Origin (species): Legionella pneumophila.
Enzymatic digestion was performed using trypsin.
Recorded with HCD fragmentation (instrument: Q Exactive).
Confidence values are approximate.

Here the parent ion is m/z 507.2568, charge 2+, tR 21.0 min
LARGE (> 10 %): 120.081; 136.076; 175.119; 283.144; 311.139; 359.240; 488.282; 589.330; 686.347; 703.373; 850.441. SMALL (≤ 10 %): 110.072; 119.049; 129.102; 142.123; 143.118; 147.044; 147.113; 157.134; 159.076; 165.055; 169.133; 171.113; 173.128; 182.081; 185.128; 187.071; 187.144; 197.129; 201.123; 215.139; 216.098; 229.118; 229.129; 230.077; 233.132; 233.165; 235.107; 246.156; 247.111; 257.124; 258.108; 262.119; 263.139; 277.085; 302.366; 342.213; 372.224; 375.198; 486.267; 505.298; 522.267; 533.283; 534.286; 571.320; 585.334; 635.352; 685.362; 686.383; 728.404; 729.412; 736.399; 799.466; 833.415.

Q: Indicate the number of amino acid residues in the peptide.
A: 8 residues.

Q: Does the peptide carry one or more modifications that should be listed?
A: No, nothing to report.

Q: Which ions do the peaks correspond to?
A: 175.119 = y1 +R | 246.156 = y2 +A | 359.240 = y3 +L | 488.282 = y4 +E | 589.330 = y5 +T | 703.373 = y6 +N | 850.441 = y7 +F | 311.139 = b2 +YF | 229.129 = y2-NH3 | 342.213 = y3-NH3 | 571.320 = y5-H2O | 685.362 = y6-H2O | 686.347 = y6-NH3 | 833.415 = y7-NH3 | 283.144 = a2 | 157.134 = LA-CO internal | 185.128 = LA internal | 216.098 = NT internal | 262.119 = FN internal | 120.081 = imm(F) | 136.076 = imm(Y)

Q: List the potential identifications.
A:
  YFNTELAR (near certain)
Probable second peptide in the scan: LTITVNPGAK, charge 2, m/z 507.30; its peaks: 147.113 = y1 | 215.139 = b2 | 372.224 = y4 | 486.267 = y5 | 585.334 = y6 | 686.383 = y7 | 799.466 = y8